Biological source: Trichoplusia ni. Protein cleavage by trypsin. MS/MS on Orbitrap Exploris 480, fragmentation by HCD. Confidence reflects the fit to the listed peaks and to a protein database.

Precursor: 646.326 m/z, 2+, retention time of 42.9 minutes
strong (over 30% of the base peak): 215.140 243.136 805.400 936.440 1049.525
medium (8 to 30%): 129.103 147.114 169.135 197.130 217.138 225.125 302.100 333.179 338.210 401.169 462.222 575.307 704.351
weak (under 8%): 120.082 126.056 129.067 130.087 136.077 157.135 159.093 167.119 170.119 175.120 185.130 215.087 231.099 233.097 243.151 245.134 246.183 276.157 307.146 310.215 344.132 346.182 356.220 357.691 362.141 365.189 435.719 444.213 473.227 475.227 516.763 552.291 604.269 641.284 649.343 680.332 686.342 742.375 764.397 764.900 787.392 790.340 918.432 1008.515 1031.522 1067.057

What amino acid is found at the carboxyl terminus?
Lysine [K].

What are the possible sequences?
EIIMTELEGEK (confidence 99%)

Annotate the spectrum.
* 147.114 = y1
* 276.157 = y2
* 333.179 = y3
* 462.222 = y4
* 575.307 = y5
* 704.351 = y6
* 805.400 = y7
* 936.440 = y8
* 1049.525 = y9
* 243.136 = b2
* 356.220 = b3
* 129.103 = y1-H2O
* 130.087 = y1-NH3
* 444.213 = y4-H2O
* 686.342 = y6-H2O
* 787.392 = y7-H2O
* 918.432 = y8-H2O
* 1031.522 = y9-H2O
* 225.125 = b2-H2O
* 338.210 = b3-H2O
* 215.140 = a2
* 215.087 = int. MT-H2O
* 217.138 = int. IM-CO
* 231.099 = int. TE
* 233.097 = int. MT
* 245.134 = int. IM
* 344.132 = int. MTE-H2O
* 346.182 = int. IMT
* 362.141 = int. MTE
* 473.227 = int. TELE
* 475.227 = int. IMTE